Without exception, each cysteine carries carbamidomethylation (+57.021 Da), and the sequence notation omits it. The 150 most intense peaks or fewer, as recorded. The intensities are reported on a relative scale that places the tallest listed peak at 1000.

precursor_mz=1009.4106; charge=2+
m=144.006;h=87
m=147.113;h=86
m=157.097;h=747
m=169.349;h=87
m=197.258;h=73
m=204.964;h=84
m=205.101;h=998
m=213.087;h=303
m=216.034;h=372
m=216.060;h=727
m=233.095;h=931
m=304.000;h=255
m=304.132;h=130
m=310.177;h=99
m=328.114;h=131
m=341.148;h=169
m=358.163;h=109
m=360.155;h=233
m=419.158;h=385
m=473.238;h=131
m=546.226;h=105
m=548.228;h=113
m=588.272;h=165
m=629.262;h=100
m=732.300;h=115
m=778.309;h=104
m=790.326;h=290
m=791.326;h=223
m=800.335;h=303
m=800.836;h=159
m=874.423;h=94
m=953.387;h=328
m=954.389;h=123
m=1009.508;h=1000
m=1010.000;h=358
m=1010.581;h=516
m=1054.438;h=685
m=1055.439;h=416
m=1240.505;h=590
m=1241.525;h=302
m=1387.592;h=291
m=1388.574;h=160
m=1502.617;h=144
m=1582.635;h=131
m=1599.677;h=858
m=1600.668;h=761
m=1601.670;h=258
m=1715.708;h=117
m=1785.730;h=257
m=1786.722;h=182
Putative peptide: TMADPDFWTYSDDYYK
Match probability: 99%
Modifications: none; Calculated monoisotopic mass: 2016.8088 Da; Intensity explained: 63%; Cleavages seen: 13 of 15; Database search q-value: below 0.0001; Source protein: RING-type E3 ubiquitin transferase (PJA1, Q0V7P2); Position in protein: 289-304; Organism: Bos taurus; Precursor neutral mass: 2016.807 Da
Assignments:
ion	m/z
y1	147.11
a2	205.10
int(DP)	213.09
b2	233.10
b3	304.13
y2	310.18
int(DPD)	328.11
int(PDF)	360.16
b4	419.16
y3	473.24
y4	588.27
b7	778.31
y6	790.33
y6+i	791.33
y12^2	800.34
y12^2+i	800.84
y7	953.39
y7+i	954.39
y8	1054.44
y8+i	1055.44
y9	1240.51
y10	1387.59
y11	1502.62
y12-NH3	1582.64
y12	1599.68
y12+i	1600.67
y12+2i	1601.67
y14	1785.73
y14+i	1786.72

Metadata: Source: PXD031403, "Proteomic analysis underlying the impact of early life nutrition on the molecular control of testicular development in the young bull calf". organism=Bos taurus. Experimental condition: material: testes parenchyma. For digestion, trypsin was used. Instrument = Q Exactive; fragmentation = HCD.